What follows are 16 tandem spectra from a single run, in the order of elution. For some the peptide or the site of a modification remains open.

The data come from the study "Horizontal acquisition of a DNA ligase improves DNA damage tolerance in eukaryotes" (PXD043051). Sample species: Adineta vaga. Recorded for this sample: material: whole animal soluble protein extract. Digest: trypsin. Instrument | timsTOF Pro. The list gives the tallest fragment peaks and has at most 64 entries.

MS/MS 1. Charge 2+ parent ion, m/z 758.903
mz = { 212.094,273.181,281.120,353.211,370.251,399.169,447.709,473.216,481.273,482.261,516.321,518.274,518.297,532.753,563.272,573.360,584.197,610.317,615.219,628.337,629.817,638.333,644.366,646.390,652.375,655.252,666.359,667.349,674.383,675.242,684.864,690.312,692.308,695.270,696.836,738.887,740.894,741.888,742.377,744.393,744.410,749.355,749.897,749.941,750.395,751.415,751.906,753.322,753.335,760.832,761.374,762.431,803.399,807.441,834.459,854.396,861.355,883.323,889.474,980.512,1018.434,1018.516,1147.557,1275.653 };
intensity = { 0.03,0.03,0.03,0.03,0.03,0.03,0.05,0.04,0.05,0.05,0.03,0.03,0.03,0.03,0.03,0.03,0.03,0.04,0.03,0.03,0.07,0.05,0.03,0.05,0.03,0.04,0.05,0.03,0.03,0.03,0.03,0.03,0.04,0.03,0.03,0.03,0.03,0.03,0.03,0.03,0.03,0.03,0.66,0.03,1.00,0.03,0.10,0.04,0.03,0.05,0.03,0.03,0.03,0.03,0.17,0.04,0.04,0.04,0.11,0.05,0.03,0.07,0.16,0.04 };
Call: QLKEEQDKTIER (95%)
Neutral mass: 1515.791 Da
Order taken from the database: Q1-L2, Q6-D7, T9-R12
Fragment ions:
518.297 y4
646.390 y5
889.474 y7
1018.516 y8
1147.557 y9
1275.653 y10
638.333 y10^2+
370.251 b3
628.337 b5
744.393 y6-NH3
629.817 y10-NH3^2+
481.273 b4-H2O
482.261 b4-NH3
610.317 b5-H2O
854.396 b7-NH3
749.897 prec-H2O^2+
750.395 prec-NH3^2+

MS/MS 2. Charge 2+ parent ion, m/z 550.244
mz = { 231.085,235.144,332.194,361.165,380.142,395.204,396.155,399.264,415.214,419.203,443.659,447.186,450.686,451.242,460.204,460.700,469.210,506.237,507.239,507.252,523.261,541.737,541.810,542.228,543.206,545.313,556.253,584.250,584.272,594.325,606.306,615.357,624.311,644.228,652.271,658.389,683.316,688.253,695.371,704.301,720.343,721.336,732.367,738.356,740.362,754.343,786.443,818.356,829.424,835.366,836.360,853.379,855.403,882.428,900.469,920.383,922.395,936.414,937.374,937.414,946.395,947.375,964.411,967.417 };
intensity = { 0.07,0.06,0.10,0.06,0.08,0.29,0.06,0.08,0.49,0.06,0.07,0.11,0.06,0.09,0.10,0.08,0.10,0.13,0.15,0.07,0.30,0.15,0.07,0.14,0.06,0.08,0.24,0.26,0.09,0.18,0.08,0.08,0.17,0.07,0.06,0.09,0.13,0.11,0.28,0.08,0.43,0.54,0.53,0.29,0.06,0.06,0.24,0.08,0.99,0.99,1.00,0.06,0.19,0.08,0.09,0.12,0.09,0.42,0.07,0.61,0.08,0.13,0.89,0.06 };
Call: none found
Neutral mass: 1098.473 Da

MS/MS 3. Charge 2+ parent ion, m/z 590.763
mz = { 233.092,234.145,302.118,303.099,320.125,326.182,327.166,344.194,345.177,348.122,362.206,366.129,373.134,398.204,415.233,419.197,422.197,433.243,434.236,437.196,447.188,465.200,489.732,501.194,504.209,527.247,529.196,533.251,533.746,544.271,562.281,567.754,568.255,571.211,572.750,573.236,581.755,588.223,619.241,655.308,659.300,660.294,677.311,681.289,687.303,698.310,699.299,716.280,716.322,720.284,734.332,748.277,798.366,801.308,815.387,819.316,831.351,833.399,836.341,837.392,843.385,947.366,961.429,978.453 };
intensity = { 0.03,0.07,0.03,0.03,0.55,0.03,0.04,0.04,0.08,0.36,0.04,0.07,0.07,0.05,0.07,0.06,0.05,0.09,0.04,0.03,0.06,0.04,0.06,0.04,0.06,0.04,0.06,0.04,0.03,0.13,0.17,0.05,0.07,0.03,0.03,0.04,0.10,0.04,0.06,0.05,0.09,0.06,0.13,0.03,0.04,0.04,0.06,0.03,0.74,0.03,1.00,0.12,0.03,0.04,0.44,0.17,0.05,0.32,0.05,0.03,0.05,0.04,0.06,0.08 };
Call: not identified
Neutral mass: 1179.511 Da

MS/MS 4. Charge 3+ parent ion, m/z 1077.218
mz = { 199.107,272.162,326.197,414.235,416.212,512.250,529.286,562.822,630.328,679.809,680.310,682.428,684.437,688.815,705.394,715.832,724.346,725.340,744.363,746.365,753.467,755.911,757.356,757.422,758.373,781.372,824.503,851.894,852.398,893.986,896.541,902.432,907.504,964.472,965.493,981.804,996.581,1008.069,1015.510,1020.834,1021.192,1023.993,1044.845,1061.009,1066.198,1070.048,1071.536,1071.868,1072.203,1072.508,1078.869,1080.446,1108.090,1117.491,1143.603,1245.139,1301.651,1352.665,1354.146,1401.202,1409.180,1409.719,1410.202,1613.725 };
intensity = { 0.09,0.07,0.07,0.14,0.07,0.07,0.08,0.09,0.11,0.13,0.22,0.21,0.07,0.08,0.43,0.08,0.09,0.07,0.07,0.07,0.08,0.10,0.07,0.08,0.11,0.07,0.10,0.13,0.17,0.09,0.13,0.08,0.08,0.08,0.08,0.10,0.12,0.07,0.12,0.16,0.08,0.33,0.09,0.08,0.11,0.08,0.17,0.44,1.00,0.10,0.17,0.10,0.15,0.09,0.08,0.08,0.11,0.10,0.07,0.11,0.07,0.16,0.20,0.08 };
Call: no reliable match
Neutral mass: 3228.632 Da

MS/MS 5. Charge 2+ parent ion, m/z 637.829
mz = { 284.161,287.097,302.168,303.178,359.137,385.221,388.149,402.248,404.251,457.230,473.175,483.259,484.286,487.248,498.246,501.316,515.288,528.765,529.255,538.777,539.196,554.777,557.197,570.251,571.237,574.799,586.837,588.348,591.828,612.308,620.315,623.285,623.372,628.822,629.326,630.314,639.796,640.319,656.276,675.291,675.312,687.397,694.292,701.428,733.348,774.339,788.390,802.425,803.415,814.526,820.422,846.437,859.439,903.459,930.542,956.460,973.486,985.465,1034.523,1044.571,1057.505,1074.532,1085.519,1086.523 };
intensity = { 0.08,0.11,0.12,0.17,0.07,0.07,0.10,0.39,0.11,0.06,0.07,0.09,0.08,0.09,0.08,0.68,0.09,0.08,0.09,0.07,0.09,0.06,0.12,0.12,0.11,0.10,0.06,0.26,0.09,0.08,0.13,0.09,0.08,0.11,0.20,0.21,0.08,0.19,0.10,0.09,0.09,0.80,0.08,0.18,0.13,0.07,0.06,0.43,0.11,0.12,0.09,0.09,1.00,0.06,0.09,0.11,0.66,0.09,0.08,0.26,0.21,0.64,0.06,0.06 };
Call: unassigned
Neutral mass: 1273.643 Da

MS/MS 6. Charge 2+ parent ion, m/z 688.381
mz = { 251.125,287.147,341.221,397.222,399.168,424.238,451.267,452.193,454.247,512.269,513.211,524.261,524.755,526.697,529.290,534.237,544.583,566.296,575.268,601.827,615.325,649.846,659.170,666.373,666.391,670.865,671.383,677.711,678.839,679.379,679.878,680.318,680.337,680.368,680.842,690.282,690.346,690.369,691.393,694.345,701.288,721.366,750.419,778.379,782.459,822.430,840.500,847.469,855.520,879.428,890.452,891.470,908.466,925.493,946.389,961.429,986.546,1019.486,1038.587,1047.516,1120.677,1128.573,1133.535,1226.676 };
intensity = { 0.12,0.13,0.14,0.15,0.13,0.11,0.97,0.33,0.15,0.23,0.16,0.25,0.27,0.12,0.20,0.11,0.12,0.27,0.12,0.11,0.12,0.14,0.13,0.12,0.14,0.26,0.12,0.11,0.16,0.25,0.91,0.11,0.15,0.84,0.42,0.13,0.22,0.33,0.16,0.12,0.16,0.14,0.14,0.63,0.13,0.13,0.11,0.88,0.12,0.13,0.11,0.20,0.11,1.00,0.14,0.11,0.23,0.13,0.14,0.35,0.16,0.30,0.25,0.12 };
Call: QMLRPAIDIYR (95%)
Neutral mass: 1374.747 Da
Order taken from the database: Q1-R4, Y10-R11
Fragment ions:
451.267 y3
566.296 y4
679.379 y5
750.419 y6
847.469 y7
424.238 y7^2+
529.290 b4
925.493 b8
1038.587 b9
986.546 y8-NH3
512.269 b4-NH3
397.222 b7-NH3^2+
908.466 b8-NH3
454.247 b8-H2O^2+

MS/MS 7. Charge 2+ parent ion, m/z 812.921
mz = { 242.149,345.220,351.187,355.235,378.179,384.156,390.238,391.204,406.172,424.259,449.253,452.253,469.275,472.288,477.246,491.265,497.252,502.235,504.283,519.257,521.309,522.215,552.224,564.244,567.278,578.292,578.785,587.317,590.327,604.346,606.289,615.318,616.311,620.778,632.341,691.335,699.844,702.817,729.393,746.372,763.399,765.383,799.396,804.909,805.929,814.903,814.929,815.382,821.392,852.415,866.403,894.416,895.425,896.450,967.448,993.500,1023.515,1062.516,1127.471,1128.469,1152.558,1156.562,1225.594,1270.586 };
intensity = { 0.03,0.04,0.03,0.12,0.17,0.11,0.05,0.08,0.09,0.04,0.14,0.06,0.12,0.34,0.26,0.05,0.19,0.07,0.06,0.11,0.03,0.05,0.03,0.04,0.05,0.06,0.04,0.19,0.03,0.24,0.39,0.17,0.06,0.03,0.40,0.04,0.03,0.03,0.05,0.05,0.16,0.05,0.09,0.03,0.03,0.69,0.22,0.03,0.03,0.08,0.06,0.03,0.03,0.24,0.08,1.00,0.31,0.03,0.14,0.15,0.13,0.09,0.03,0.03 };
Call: LLQNYPPPDDPSIR (98%)
Neutral mass: 1623.827 Da
Order taken from the database: P8-D9, P11-R14
Fragment ions:
472.288 y4
587.317 y5
799.396 y7
896.450 y8
993.500 y9
497.252 y9^2+
1156.562 y10
578.785 y10^2+
699.844 y12^2+
355.235 b3
469.275 b4
632.341 b5
729.393 b6
452.253 b4-NH3
615.318 b5-NH3
604.346 a5
242.149 int LQ
406.172 int QNY
519.257 int LQNY

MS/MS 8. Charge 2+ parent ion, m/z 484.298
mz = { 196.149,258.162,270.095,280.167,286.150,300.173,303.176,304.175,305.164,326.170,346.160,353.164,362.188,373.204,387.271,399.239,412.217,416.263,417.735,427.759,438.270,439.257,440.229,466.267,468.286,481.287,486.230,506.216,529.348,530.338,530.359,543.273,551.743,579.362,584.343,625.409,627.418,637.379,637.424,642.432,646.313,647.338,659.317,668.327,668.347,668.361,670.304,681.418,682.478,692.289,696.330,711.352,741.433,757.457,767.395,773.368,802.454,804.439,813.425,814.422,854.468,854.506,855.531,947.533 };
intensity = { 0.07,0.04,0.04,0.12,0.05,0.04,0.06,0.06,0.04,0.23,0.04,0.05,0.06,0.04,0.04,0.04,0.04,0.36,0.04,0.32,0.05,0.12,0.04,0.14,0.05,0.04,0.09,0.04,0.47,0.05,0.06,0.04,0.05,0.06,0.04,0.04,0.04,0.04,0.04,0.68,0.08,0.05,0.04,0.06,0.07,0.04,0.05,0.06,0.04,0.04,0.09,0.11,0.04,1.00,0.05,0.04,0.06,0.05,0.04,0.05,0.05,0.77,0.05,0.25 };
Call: IPDLIIQR (25%); else IPDIILQR (25%); else LPDILLQR (25%); else IPDLILQR (25%)
The I/L forms fit the peaks equally well.
Neutral mass: 966.581 Da
Fragment ions (best match):
303.176 y2
416.263 y3
529.348 y4
642.432 y5
757.457 y6
854.506 y7
427.759 y7^2+
326.170 b3
439.257 b4
286.150 y2-NH3
399.239 y3-NH3
625.409 y5-NH3

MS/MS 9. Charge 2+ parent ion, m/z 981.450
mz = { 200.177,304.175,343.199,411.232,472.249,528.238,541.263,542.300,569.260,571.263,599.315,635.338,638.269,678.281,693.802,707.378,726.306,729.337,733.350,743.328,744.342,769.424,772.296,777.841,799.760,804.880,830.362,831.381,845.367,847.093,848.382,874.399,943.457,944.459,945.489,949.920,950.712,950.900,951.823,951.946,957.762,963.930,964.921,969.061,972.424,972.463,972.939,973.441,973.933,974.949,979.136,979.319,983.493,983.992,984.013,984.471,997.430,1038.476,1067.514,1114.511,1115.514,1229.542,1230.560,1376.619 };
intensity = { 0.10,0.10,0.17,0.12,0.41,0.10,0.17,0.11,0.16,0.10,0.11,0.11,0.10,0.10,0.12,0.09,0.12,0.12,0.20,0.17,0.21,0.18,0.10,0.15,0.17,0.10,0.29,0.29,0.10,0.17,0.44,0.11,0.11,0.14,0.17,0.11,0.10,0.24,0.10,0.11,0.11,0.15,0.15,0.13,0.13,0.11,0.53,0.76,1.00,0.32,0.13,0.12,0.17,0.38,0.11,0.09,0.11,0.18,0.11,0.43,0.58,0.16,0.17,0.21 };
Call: KVDENFDGTLNYDEFR (70%)
Neutral mass: 1960.885 Da
Fragment ions:
1114.511 y9
1229.542 y10
1376.619 y11
343.199 b3
472.249 b4
733.350 b6
848.382 b7
304.175 y2-H2O
569.260 b5-NH3
830.362 b7-H2O
200.177 a2
972.424 prec-H2O^2+
972.939 prec-NH3^2+
973.441 prec-NH3^2+ M+1
1115.514 y9 M+1

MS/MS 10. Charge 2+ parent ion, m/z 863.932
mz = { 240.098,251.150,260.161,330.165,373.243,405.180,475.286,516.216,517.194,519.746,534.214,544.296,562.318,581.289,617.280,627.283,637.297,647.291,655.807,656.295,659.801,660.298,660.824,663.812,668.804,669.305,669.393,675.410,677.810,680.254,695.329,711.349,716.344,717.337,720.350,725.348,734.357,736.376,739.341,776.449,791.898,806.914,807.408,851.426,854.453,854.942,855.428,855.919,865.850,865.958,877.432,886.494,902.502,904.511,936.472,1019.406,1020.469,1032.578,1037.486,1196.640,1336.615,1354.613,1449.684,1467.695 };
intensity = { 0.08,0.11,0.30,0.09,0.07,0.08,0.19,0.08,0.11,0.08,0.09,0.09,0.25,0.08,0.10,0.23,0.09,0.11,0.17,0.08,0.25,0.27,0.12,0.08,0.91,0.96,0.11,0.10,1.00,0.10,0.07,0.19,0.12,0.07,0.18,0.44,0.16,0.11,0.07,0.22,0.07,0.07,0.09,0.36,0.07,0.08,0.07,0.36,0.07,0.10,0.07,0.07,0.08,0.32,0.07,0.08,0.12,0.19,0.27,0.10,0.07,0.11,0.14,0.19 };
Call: none found
Neutral mass: 1725.849 Da

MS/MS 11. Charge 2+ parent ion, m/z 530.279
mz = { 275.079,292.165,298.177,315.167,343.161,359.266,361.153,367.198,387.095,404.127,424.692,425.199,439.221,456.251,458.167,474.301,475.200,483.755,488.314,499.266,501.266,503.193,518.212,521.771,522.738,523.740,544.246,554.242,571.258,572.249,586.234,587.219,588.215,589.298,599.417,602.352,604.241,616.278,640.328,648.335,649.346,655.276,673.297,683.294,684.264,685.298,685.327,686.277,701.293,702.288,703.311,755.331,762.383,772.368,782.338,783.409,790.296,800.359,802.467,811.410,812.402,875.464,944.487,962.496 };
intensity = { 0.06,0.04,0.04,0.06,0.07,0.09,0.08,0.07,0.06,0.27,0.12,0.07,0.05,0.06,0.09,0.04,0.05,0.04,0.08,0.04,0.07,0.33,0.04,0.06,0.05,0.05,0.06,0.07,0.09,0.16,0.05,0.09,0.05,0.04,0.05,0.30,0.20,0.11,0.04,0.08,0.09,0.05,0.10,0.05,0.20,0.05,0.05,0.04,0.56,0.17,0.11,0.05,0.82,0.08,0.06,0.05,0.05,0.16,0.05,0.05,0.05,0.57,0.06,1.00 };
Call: PLSC[+57.0215]NELVK (20%); else LPSC[+57.0215]NELVK (15%)
Two adjacent residues could be the other way round.
Neutral mass: 1058.543 Da
Fragment ions (best match):
359.266 y3
488.314 y4
602.352 y5
762.383 y6
962.496 y8
298.177 b3
572.249 b5
701.293 b6
944.487 y8-H2O
554.242 b5-H2O
684.264 b6-NH3
673.297 a6
521.771 prec-NH3^2+
275.079 int C[+57.0215]N
361.153 int LSC[+57.0215]
404.127 int C[+57.0215]NE
475.200 int LSC[+57.0215]N

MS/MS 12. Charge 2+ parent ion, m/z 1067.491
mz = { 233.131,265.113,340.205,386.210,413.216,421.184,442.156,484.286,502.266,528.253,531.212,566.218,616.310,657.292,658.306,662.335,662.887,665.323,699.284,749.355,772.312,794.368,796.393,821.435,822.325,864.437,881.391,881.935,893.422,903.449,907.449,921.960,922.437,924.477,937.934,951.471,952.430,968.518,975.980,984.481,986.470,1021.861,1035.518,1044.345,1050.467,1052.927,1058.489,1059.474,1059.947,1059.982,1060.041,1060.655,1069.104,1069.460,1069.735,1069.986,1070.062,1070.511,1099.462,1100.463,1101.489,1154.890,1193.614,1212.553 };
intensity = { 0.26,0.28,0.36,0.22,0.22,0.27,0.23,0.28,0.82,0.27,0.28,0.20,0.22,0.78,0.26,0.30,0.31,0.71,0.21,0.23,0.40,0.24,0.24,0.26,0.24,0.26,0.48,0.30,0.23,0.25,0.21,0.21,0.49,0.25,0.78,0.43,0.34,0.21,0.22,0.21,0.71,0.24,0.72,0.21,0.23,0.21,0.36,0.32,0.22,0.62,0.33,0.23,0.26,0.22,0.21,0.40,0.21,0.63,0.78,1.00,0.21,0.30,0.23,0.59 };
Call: YPLQYEQLPSEDETYMK (70%)
Neutral mass: 2132.967 Da
Fragment ions:
1099.462 y9
1212.553 y10
502.266 b4
665.323 b5
794.368 b6
922.437 b7
1035.518 b8
233.131 a2
1058.489 prec-H2O^2+
1100.463 y9 M+1

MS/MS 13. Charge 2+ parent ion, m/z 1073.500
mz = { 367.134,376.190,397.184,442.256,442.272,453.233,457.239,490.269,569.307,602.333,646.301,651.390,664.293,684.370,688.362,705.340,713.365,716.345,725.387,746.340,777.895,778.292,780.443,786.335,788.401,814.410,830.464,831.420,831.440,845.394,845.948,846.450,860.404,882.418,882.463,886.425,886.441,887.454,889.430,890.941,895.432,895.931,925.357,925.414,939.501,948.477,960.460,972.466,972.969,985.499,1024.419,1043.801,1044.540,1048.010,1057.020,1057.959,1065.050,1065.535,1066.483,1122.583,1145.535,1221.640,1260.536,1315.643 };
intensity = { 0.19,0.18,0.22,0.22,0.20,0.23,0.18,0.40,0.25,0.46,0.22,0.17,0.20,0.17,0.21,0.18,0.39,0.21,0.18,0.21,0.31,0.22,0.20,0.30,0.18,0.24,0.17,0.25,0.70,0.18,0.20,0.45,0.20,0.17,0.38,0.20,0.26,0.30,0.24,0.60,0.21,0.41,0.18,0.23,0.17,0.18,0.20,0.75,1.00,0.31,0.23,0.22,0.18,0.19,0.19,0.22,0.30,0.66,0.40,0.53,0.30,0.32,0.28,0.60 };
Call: unassigned
Neutral mass: 2144.985 Da

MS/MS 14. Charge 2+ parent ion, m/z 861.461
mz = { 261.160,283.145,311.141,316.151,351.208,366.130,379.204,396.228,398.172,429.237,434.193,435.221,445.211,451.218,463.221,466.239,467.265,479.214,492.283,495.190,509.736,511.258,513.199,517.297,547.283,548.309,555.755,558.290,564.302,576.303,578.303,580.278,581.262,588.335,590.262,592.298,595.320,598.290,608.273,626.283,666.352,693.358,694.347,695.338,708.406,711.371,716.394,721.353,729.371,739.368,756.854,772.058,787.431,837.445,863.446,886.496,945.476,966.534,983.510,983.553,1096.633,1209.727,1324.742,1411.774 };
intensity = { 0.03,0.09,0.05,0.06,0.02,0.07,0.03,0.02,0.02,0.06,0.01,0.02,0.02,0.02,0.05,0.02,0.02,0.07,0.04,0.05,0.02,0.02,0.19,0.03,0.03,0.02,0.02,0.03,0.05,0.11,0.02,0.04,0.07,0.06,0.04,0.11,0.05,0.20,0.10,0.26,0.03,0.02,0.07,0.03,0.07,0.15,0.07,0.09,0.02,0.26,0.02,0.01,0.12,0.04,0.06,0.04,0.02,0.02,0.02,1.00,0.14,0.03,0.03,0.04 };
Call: no reliable match
Neutral mass: 1720.907 Da

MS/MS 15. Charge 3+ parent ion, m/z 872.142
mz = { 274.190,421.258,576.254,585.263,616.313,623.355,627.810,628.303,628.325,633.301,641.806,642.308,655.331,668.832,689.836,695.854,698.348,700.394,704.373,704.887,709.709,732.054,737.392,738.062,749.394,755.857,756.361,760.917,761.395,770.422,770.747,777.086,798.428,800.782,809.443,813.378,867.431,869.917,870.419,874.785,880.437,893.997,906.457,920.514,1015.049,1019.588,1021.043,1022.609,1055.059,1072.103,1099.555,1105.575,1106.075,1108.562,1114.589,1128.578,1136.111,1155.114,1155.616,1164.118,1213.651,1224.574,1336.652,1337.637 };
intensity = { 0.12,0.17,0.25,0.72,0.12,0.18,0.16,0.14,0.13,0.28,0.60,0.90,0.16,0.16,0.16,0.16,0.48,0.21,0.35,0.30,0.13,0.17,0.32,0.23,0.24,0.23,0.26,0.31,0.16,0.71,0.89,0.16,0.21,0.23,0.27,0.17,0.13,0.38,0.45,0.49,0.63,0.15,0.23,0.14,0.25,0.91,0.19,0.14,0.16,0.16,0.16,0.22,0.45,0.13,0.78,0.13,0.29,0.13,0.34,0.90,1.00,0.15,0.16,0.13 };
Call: unknown
Neutral mass: 2613.404 Da

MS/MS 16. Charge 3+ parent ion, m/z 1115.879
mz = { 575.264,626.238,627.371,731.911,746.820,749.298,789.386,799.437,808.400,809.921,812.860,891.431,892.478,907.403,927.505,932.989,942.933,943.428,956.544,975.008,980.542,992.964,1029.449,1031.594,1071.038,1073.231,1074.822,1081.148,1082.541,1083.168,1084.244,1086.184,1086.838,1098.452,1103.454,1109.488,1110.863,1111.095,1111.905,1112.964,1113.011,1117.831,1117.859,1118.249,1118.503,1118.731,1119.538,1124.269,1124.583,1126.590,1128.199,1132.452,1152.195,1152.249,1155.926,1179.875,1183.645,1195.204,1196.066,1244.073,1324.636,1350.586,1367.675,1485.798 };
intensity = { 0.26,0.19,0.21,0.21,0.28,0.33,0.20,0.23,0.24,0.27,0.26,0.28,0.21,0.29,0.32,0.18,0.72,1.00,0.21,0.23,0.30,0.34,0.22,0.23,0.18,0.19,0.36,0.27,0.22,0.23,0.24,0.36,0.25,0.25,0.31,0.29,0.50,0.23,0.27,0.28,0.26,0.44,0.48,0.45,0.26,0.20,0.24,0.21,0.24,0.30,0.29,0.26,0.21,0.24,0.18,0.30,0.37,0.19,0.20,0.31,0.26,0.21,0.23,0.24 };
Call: no reliable match
Neutral mass: 3344.615 Da